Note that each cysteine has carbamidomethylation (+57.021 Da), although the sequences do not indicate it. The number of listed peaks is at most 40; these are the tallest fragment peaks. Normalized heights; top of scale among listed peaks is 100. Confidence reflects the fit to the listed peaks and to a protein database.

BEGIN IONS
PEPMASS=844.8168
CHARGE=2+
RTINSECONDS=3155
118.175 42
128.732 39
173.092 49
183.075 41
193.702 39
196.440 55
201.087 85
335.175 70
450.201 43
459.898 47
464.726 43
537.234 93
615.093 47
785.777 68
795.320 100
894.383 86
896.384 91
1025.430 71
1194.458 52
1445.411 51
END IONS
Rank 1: EAMDGCMVEESN[Deamidated]GMK (confidence 99%)
Mods: deamidation on N12 | Molecular formula: C64H105N17O28S4 | Precursor mass error: -0.4 ppm | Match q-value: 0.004 | Protein match: Desmoplakin (DSP, A0A671Y523) | Protein positions: 2634-2648 | Species: Sparus aurata | Measured neutral mass: 1687.619 Da | Order not shown by the fragments: E1-A2, M3-C6, G13-K15
Annotated peaks: y3 (335.175); y4 (450.201); y5 (537.234); y7 (795.320); y8 (894.383); y9 (1025.430); b2 (201.087); b2-H2O (183.075); a2 (173.092)

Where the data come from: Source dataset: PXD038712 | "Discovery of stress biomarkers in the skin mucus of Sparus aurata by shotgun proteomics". The sample is from Sparus aurata. Sample conditions: material: skin mucus; treatment: hypoxia. enzyme=trypsin. Tandem mass spectra were obtained on Q Exactive.